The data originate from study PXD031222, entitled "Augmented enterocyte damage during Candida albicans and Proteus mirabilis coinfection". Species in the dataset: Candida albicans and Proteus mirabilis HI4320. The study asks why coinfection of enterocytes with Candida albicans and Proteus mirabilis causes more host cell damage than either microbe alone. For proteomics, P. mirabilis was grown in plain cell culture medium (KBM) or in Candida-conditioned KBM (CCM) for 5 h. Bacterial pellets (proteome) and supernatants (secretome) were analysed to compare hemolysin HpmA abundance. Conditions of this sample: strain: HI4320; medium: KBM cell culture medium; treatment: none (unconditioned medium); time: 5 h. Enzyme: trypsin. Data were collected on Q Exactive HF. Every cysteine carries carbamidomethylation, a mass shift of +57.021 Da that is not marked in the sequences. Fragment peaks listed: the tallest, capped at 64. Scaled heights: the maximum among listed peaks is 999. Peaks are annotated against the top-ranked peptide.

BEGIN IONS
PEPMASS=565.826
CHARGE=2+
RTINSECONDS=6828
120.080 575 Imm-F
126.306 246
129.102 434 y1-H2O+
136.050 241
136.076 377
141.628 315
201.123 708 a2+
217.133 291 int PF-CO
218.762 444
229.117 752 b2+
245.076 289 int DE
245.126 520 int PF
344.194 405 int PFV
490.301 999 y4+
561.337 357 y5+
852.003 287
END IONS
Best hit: IDEVLAPFVK 0.90
PTMs: none | Monoisotopic mass: 1129.6383 Da | Intensity explained: 74% | Bond coverage: 3 of 9 | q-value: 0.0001 | Organism: Proteus mirabilis | Observed mass: 1129.637 Da